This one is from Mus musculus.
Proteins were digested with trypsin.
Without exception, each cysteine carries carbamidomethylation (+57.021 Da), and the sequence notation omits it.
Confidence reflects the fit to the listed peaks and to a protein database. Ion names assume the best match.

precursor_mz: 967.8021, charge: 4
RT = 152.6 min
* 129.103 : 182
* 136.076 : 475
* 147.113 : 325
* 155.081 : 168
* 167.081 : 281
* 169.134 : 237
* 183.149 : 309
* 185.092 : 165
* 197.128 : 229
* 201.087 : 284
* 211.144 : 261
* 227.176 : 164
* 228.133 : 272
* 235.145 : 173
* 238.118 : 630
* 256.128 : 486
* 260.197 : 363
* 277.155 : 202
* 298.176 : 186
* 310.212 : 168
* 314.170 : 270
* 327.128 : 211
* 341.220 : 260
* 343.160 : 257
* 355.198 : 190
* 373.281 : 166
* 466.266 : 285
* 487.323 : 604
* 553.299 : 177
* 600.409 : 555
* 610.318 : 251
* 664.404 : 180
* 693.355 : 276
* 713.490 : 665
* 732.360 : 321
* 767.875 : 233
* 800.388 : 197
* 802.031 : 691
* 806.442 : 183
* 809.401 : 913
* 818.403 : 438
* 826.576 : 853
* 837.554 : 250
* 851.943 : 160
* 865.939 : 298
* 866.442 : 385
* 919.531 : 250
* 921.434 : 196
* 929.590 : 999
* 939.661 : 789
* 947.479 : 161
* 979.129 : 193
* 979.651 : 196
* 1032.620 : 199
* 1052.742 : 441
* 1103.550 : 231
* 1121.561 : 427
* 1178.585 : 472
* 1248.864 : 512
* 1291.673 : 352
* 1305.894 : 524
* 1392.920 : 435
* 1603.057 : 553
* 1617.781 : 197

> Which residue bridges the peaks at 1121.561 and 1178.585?
The gap comes to 57.024. The residue that fits is glycine (G), residue mass 57.021.

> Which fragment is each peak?
y1+ +K at 147.113; y2+ +L at 260.197; y3+ +I at 373.281; y4+ +N at 487.323; y5+ +L at 600.409; y6+ +I at 713.490; y7+ +L at 826.576; y8+ +I at 939.661; y9+ +L at 1052.742; y11+ +PV at 1248.864; y12+ +G at 1305.894; y13+ +S at 1392.920; y15+ +PL at 1603.057; y15++ at 802.031; y16++ +A at 837.554; y18++ +PS at 929.590; y19++ +V at 979.129; b2+ +AE at 201.087; b3+ +L at 314.170; b6+ +IEH at 693.355; b10+ at 1121.561; b11+ +G at 1178.585; b12+ +L at 1291.673; b14++ +GD at 732.360; b15++ +A at 767.875; b16++ +T at 818.403; y1-H2O+ at 129.103; b10-H2O+ at 1103.550; b16-H2O+ at 1617.781; b16-H2O++ at 809.401; b17-H2O++ at 865.939; b18-H2O++ at 947.479; internal GP at 155.081; internal PS-H2O at 167.081; internal VP-CO at 169.134; internal PL-CO at 183.149; internal PS at 185.092; internal VP at 197.128; internal PL at 211.144; internal LI at 227.176; internal LN at 228.133; internal PSA-H2O at 238.118; internal PSA at 256.128; internal LY at 277.155; internal PLS at 298.176; internal PVL at 310.212; internal ILN at 341.220; internal GLGD at 343.160; internal VPSA at 355.198; internal PSAPL at 466.266; internal PSAPLS at 553.299; imm Y at 136.076; b17-H2O++ iso1 at 866.442

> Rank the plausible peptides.
1. AELIEHPMSIGLGDATLYVPSAPLSGPVLILILNILK - almost certain, 99%

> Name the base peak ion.
The identity of the m/z 929.590 peak is y18++: the last 18 residues (PSAPLSGPVLILILNILK), charge 2+.

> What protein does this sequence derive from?
Glutathione hydrolase 1 proenzyme (Ggt1, Q60928), residues 257 to 293.

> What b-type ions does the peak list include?
b2, b3, b6, b10, b11, b12, b14, b15 and b16.